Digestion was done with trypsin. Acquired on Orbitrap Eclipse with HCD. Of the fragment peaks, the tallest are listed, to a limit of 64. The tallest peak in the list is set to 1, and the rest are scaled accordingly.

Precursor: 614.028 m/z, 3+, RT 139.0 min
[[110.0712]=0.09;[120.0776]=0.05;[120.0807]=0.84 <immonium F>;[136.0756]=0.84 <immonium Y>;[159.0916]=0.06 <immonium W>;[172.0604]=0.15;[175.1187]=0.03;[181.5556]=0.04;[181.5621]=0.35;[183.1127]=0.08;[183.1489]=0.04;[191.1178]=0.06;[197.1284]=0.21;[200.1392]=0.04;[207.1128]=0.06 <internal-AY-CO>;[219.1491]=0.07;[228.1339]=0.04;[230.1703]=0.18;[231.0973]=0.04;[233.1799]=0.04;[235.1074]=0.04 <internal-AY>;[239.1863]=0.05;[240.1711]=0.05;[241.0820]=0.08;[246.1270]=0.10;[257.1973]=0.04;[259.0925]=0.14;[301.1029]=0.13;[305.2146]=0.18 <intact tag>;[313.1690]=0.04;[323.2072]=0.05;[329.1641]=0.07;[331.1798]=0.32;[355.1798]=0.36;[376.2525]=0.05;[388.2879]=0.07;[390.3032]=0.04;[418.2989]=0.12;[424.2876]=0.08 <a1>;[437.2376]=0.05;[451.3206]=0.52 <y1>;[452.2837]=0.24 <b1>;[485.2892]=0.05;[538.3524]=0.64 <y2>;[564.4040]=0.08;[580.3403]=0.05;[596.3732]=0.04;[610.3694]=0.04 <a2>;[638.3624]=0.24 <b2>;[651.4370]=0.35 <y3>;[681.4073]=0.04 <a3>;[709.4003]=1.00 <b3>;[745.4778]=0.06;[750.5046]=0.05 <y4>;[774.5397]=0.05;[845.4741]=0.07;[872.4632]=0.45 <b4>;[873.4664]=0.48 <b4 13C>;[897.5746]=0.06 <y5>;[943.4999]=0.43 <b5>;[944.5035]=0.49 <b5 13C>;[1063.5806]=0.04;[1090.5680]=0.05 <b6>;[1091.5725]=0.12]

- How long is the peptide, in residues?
  10 residues in total.

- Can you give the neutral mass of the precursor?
  Evaluating 3 × (m/z − 1.00728) gives 1839.062 Da.

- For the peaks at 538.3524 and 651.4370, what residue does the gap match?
  The gap amounts to 113.0846; the matching residue is leucine or isoleucine (L/I) at residue mass 113.0841.

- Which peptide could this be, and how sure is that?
  [+304.2071]-FWAYAFVLSK[+304.2071] (99%)